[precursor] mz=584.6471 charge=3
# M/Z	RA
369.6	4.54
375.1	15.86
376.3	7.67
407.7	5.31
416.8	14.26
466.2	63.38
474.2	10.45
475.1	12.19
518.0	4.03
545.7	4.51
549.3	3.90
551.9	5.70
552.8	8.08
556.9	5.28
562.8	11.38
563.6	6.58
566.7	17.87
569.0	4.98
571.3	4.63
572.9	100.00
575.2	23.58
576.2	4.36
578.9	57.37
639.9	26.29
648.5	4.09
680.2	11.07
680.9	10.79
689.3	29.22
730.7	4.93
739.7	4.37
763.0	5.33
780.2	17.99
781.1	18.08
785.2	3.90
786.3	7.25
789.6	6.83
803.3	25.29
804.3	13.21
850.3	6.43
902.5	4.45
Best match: (+229.16)-GNFNSTVNNTVTVR 99%
Modifications: a TMT 6/10/11-plex tag on the N-terminus | Chemical formula: C71[13C]4H123N22[15N]O25 | Intensity explained: 56% | Bonds covered: 7 of 13 | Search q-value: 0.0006 | Observed mass: 1750.919 Da | Order taken from the database: G1-N4, S5-T6, T12-R14
Peak assignments: 375.1 [y3], 474.2 [y4], 575.2 [y5], 689.3 [y6], 803.3 [y7], 902.5 [y8], 545.7 [y10^2+], 850.3 [b6], 475.1 [b7^2+], 639.9 [b10^2+], 786.3 [y7-NH3], 466.2 [b7-H2O^2+], 680.2 [b11-H2O^2+], 780.2 [b13-H2O^2+], 578.9 [precursor-H2O^3+], 576.2 [y5 iso1], 804.3 [y7 iso1]

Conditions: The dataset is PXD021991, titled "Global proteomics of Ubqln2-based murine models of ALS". The study's record names Homo sapiens and Mus musculus. Sample conditions: material: hippocampus; tmt channels: Ubqln2 knockout and wild type littermates mixed; method: TMT10-plex SPS-MS3, Orbitrap Fusion; fraction: 5. Peptides were generated by digestion with trypsin. Fragmentation by CID. MS2 resolution: low (0.5 m/z tolerance).